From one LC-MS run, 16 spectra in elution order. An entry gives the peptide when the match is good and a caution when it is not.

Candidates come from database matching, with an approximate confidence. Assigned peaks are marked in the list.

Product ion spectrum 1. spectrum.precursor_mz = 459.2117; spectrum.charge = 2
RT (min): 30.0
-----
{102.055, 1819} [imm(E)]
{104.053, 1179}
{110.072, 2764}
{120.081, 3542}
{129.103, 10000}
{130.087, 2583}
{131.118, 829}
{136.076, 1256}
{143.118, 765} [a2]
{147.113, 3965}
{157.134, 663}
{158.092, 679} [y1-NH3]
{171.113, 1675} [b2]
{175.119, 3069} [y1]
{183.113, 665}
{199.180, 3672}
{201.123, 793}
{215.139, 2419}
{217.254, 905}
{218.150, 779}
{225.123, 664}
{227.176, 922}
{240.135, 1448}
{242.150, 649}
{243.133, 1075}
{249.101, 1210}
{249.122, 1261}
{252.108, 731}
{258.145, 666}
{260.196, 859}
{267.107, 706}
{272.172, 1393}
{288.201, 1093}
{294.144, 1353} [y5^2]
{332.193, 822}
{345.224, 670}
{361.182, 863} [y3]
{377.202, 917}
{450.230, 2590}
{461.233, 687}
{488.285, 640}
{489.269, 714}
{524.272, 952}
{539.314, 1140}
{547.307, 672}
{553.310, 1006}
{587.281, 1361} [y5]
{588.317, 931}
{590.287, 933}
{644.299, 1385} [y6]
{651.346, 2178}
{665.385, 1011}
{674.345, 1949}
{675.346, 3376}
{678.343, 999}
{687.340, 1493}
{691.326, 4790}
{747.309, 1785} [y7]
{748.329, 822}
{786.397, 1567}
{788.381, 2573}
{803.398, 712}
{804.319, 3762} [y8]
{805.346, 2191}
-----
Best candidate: LGCGPEGER (confident, 99%)

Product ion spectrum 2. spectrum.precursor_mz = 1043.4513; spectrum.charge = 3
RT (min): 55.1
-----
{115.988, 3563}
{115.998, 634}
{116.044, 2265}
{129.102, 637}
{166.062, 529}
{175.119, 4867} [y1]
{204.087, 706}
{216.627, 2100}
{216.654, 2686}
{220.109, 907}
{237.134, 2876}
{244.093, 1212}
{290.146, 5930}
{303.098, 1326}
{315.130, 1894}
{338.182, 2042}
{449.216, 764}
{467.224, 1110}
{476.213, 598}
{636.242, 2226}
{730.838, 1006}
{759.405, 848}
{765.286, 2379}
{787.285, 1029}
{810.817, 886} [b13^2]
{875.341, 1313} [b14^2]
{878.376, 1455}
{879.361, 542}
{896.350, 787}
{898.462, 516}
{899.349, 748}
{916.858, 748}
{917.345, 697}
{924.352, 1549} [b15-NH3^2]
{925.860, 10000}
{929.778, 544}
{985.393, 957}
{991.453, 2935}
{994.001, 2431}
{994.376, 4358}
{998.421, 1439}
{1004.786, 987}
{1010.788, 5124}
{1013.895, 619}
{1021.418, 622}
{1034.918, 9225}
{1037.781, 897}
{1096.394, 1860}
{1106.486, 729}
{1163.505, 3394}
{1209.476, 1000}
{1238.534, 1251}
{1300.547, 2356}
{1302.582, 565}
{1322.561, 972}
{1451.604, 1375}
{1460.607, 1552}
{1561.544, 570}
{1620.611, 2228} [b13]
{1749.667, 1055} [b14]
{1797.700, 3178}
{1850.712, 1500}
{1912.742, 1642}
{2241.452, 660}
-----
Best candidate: KEQESDEEEEEEEEDEPSGATTRSTTR picked at isotope +1 (tentative, 40%)

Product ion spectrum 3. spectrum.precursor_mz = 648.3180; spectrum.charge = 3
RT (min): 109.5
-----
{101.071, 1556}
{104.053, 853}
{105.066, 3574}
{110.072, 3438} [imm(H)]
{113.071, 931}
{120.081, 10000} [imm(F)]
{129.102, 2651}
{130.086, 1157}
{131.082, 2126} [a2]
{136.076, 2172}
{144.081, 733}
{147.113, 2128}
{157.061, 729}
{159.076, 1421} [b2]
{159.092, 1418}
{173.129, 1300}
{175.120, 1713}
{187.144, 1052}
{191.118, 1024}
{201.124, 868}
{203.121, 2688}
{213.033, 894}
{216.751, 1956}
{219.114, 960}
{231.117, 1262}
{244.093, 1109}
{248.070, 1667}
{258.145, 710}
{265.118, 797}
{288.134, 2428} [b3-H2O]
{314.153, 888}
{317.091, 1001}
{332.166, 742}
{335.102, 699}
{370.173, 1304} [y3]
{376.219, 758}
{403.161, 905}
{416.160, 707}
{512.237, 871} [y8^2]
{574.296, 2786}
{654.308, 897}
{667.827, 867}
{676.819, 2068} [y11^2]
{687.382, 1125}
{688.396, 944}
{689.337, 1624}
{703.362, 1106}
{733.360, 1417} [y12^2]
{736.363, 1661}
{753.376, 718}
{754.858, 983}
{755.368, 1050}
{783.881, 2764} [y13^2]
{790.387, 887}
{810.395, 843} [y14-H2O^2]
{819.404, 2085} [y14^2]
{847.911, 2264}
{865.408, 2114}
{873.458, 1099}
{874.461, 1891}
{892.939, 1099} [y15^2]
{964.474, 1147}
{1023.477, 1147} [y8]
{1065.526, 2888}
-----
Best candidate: GTFATLSELHC(+57.02)DKLHVD (fairly confident, 90%)

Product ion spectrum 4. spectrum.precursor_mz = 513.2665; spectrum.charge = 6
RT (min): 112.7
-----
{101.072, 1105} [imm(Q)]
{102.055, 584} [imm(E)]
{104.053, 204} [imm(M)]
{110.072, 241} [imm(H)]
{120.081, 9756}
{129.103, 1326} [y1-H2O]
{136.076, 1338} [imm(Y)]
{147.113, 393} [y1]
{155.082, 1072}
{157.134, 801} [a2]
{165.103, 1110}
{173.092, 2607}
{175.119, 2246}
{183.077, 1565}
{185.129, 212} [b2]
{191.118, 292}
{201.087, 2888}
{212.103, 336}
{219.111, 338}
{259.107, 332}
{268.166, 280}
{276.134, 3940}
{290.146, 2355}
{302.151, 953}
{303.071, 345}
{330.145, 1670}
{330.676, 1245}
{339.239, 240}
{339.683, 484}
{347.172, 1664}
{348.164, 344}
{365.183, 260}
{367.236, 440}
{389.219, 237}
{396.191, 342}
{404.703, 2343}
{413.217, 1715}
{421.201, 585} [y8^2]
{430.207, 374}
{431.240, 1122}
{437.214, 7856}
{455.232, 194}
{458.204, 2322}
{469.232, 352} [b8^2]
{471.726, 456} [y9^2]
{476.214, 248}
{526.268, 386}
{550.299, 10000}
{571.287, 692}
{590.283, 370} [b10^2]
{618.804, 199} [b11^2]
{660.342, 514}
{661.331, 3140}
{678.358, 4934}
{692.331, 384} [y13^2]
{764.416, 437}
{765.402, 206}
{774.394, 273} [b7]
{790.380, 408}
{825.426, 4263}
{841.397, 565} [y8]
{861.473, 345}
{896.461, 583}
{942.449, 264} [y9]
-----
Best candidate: ALSDHHIYLEGTLLKPNMVTPGHACTQK (fairly confident, 90%)

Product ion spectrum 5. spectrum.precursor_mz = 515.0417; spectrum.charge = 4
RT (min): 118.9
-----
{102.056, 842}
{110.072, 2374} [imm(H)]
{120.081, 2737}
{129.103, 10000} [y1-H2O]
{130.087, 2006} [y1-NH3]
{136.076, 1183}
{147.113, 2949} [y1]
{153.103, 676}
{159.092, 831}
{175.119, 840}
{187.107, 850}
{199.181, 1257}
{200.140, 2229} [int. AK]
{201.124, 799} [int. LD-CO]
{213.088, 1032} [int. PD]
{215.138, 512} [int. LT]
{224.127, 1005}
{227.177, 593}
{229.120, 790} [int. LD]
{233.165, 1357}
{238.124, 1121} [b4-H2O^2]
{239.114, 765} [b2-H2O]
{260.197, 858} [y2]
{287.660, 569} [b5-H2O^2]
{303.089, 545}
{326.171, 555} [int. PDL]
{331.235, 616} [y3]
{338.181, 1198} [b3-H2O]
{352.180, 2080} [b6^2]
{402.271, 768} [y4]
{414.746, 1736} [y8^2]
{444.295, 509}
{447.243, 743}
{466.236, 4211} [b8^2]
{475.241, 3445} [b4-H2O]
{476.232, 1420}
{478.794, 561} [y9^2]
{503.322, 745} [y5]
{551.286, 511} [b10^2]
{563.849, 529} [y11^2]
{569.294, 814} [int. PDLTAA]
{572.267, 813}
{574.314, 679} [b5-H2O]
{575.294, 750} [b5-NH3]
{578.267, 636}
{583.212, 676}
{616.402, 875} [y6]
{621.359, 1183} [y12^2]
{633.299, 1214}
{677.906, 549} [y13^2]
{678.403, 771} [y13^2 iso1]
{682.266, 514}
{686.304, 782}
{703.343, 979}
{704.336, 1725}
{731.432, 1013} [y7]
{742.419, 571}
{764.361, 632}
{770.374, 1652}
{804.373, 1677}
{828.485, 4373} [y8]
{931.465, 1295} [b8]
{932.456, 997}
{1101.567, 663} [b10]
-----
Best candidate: QQVHVE(-18.01)LDVAKPDLTAALK (leaning, 70%) / QQVHVELD(-18.01)VAKPDLTAALK (doubtful, 10%)

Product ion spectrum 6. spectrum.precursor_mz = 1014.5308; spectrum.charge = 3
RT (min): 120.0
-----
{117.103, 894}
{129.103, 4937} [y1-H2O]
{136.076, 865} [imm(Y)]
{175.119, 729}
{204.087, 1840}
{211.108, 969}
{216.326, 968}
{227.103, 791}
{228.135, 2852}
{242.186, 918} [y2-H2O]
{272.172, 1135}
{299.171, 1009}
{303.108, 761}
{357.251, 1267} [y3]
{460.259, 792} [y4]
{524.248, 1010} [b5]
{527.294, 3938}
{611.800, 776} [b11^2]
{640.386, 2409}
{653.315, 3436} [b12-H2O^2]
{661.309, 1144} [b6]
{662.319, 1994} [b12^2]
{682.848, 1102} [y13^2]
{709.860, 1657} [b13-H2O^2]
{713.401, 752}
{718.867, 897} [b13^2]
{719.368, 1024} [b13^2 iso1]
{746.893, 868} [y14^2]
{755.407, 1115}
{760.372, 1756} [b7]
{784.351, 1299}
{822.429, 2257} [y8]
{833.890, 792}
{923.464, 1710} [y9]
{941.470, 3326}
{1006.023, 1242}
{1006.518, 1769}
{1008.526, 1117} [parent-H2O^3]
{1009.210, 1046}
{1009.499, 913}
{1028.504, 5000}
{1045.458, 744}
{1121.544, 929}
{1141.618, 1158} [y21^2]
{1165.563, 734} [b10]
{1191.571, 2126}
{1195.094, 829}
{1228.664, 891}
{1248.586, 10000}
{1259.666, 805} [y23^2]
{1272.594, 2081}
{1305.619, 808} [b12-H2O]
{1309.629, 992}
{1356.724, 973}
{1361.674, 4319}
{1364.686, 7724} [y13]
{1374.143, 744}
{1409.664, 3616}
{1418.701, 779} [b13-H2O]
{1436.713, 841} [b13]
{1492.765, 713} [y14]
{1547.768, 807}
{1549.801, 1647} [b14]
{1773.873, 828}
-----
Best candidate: ALSDHHVYLEGTLLKPNMVTPGHACPIK (fairly confident, 90%)

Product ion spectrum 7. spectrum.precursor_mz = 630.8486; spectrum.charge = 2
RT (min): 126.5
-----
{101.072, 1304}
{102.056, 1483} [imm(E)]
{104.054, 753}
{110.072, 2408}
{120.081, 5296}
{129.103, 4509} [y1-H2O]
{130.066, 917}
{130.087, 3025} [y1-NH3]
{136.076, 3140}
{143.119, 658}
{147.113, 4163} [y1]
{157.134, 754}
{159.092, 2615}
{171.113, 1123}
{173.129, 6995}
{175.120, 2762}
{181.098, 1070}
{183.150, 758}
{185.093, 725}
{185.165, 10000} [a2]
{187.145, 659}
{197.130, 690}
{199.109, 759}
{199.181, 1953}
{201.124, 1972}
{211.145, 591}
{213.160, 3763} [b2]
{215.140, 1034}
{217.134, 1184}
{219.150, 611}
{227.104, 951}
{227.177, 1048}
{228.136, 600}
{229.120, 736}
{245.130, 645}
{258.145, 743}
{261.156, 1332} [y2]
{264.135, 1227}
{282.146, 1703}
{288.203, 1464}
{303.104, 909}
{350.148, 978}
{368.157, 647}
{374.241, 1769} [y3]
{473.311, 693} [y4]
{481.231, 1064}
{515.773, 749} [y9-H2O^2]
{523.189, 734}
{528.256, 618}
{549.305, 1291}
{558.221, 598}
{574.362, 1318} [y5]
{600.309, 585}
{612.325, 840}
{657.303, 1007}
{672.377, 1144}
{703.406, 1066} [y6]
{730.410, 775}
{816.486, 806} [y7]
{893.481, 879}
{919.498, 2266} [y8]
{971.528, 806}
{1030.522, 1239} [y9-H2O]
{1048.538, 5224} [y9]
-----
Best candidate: LVECLETVLNK (confident, 99%)

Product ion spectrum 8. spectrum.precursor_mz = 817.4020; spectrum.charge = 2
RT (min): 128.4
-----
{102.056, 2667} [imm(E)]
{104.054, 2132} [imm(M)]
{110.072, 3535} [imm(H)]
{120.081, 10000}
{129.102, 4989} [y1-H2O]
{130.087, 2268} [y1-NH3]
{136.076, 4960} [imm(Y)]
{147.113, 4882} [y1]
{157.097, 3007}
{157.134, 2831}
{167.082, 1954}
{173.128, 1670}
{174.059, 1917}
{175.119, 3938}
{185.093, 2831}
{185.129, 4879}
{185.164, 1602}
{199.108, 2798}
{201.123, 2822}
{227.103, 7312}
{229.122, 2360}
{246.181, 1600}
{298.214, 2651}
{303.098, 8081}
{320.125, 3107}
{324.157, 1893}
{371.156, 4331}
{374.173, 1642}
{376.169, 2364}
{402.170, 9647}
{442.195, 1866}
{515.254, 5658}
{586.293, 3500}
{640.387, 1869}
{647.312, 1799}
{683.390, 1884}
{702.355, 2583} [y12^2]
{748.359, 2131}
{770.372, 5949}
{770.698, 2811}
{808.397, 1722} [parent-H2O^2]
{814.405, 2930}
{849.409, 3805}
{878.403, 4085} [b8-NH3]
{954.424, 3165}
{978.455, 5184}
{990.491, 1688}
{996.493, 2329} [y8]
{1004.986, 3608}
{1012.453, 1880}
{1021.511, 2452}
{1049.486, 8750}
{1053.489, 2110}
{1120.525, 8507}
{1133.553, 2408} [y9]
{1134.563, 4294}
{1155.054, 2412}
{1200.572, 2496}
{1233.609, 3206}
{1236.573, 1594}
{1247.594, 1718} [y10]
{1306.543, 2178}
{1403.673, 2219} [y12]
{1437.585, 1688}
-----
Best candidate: VMGVNHEKYDNSLK (leaning, 70%)

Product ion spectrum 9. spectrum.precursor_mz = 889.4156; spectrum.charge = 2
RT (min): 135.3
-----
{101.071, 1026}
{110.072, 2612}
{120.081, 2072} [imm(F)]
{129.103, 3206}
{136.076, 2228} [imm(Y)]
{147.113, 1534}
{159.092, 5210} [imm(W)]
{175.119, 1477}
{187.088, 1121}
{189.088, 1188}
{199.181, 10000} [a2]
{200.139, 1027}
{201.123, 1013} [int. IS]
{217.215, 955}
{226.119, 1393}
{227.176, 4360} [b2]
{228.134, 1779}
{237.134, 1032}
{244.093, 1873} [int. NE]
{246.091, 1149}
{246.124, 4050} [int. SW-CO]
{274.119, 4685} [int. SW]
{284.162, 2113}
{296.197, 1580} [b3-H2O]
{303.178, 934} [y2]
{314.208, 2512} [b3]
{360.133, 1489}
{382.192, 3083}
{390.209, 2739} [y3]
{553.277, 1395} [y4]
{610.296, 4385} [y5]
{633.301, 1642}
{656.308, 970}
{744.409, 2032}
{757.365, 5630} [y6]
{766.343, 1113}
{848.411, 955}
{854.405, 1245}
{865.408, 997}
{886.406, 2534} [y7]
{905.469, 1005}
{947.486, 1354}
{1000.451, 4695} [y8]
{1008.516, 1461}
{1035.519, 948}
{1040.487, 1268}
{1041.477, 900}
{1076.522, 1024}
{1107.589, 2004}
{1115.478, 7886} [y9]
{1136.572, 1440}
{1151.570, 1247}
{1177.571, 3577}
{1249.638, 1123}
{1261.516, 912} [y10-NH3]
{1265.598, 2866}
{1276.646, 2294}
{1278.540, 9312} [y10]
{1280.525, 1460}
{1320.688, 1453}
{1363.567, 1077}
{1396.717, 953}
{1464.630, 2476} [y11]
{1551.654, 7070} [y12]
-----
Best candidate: LISWYDNEFGYSNR(+14.02) (tentative, 45%)

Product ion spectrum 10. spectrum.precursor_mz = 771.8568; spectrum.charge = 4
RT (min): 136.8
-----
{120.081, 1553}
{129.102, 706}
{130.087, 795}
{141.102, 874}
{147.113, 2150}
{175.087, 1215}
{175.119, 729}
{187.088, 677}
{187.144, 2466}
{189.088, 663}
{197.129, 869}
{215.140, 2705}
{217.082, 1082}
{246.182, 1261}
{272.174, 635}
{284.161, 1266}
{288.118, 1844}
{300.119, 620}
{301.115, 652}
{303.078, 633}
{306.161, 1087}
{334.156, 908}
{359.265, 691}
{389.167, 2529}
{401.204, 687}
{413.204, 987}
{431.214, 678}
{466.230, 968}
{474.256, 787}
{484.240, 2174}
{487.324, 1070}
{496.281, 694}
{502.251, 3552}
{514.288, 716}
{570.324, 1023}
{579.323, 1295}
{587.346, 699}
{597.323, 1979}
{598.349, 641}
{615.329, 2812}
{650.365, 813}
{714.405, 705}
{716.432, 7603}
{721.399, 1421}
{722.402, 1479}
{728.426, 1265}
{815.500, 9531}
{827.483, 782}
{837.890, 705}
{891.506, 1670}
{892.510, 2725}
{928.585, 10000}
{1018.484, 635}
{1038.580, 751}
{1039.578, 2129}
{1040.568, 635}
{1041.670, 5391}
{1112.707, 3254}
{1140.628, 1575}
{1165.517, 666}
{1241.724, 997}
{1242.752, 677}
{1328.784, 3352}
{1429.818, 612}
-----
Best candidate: unknown

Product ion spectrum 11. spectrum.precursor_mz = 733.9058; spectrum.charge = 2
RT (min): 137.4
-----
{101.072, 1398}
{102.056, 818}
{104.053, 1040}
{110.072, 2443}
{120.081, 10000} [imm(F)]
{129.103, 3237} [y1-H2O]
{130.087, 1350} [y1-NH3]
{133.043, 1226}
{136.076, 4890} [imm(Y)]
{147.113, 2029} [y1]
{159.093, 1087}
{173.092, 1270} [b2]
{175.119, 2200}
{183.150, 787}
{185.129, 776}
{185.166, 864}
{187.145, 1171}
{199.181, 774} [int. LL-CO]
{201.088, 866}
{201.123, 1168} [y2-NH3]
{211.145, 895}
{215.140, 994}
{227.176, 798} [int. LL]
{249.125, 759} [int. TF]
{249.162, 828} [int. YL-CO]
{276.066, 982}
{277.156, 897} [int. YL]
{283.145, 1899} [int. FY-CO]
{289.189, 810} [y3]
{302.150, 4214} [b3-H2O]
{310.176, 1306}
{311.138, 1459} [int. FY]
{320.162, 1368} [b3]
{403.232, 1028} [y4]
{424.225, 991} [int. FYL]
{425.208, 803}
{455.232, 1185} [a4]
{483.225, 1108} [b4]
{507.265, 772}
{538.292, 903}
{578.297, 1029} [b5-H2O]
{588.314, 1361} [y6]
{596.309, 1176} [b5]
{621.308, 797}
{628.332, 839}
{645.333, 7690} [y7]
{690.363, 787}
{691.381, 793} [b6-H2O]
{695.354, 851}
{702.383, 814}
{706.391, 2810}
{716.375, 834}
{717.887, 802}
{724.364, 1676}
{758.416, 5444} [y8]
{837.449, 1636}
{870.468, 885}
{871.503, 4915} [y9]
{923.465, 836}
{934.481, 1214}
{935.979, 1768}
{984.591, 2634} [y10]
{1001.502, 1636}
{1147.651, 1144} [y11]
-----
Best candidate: ATFYLLIGNANAAK (confident, 99%)

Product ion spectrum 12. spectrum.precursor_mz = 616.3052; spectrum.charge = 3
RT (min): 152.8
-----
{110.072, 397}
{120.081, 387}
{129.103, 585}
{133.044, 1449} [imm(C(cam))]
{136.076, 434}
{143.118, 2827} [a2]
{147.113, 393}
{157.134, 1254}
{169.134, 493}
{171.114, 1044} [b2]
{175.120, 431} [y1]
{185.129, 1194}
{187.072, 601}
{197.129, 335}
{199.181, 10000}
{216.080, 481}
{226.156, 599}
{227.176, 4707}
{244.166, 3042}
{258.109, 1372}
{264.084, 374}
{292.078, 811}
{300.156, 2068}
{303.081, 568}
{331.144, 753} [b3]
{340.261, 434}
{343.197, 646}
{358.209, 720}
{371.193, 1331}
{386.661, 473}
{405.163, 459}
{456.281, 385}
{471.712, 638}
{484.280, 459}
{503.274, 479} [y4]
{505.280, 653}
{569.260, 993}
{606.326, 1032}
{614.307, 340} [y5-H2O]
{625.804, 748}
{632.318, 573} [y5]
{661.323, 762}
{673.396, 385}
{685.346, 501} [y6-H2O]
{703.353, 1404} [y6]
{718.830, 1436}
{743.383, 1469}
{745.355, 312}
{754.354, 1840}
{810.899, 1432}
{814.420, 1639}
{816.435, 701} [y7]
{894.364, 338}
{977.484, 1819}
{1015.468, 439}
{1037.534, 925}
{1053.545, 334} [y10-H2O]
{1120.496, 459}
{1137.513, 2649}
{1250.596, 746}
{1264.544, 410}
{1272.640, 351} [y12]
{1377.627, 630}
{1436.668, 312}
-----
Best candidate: AVC(+57.02)MLSNT(-18.01)TAIAEAWAR (doubtful, 15%) / AVC(+57.02)MLSNTT(-18.01)AIAEAWAR (doubtful, 15%) / AVC(+57.02)MLS(-18.01)NTTAIAEAWAR (doubtful, 5%)

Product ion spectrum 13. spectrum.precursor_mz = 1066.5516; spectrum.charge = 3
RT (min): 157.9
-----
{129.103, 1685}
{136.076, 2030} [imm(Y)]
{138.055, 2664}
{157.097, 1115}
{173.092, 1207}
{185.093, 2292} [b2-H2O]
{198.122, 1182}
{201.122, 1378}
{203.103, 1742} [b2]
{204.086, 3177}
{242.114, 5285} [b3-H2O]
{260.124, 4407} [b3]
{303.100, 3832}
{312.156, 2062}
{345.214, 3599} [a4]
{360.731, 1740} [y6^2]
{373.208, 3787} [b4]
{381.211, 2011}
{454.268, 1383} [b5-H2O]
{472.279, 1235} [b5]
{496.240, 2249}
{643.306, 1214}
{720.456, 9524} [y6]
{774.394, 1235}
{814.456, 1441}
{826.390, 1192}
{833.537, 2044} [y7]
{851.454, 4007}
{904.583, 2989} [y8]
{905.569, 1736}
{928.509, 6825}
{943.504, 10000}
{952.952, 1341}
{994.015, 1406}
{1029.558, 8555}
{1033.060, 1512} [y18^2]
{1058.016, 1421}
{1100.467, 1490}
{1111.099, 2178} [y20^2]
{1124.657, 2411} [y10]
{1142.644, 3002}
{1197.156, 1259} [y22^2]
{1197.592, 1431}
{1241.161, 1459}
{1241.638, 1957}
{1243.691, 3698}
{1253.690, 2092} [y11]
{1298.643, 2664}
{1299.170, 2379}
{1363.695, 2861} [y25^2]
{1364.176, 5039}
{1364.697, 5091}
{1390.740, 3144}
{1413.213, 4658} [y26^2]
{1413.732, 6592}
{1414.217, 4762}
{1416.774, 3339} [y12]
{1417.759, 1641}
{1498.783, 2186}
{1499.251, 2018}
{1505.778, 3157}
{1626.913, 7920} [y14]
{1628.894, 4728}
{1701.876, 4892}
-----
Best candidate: TTGIVMDSGDGVTHTVPIYEGYALPHAILR(+14.02) (doubtful, 35%)

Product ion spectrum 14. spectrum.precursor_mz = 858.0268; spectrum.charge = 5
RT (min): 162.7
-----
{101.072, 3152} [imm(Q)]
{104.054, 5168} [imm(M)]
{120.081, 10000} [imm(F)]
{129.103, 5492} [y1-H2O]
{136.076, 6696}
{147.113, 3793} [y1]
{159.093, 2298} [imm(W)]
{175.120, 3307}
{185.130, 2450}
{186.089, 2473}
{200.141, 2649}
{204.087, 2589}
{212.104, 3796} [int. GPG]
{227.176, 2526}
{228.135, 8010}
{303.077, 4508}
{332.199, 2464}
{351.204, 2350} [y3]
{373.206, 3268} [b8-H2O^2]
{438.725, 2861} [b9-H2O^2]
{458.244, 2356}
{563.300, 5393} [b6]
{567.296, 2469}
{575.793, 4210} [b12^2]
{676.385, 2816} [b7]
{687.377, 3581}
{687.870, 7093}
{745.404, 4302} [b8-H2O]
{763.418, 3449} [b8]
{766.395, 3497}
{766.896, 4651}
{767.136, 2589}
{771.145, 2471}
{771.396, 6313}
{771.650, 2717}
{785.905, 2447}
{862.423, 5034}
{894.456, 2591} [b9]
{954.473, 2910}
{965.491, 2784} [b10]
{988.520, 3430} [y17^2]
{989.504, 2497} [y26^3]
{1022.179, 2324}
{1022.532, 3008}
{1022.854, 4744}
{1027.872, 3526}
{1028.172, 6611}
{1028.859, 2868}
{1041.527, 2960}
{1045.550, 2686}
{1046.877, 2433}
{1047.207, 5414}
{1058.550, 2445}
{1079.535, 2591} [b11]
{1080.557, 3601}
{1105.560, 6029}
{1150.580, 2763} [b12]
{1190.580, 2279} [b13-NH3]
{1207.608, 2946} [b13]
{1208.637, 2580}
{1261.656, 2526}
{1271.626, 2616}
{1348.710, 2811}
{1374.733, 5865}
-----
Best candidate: HTGPGILSMANAGP(+15.99)NT(-18.01)NGSQFFIC(+57.02)TAKTEWLDGKHVVFGK (doubtful, 30%) / HTGPGILSMANAGPNT(-18.01)NGSQFFIC(+57.02)TAKTEW(+15.99)LDGKHVVFGK (doubtful, 10%)

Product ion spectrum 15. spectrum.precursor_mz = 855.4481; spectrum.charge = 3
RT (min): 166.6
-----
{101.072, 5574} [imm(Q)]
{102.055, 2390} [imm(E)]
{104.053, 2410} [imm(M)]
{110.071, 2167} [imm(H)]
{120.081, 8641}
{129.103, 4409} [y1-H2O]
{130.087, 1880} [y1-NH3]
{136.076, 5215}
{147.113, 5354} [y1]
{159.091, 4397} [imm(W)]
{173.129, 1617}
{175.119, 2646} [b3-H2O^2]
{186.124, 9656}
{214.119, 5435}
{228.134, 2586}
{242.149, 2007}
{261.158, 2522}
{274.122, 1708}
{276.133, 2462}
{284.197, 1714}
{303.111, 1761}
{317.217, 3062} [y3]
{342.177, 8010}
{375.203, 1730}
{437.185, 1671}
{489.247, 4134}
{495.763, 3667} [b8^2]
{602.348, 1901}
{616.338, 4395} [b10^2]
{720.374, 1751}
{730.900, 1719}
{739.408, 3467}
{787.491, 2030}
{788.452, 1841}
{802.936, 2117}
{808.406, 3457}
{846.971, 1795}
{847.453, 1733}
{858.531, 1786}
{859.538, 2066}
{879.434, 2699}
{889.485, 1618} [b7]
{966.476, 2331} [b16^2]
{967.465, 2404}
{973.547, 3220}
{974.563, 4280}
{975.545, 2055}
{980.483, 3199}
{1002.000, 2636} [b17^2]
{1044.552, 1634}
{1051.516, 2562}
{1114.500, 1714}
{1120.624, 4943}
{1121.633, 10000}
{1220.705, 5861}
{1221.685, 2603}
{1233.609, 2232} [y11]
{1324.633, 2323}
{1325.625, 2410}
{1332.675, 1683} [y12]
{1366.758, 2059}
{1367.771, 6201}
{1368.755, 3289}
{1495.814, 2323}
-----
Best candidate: RPIAQWHTLQVEEEVDAMLAVK picked at isotope +1 (leaning, 65%)

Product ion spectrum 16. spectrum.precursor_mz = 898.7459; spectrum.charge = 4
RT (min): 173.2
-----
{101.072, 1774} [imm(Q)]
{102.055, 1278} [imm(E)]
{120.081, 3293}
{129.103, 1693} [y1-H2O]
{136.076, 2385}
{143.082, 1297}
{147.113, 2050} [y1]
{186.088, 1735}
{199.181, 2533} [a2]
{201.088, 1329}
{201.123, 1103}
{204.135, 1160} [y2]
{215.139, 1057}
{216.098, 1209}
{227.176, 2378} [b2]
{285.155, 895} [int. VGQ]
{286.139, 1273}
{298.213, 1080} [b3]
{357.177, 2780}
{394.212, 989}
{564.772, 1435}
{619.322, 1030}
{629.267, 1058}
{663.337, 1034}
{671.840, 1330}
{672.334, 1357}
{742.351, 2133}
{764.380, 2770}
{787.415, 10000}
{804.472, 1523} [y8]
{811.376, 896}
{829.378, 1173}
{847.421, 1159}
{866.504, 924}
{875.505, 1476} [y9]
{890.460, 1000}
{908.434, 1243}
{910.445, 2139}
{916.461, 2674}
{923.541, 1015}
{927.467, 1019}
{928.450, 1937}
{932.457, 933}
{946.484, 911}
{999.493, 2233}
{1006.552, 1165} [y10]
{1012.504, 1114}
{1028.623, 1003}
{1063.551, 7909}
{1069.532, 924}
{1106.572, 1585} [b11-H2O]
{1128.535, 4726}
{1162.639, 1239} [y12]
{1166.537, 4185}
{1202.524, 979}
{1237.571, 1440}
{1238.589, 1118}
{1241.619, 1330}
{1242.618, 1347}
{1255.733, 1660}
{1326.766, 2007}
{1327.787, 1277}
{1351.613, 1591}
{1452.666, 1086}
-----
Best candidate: LIAPVAEEEATVPNNKITVVGVGQVGMACAISILGK (fairly confident, 90%)

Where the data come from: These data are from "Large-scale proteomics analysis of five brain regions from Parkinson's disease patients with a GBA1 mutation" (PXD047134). Species: Homo sapiens. Experimental condition: material: brain tissue; clinical group: idiopathic Parkinson's disease. Digest: trypsin. Instrument = Q Exactive HF; fragmentation = HCD.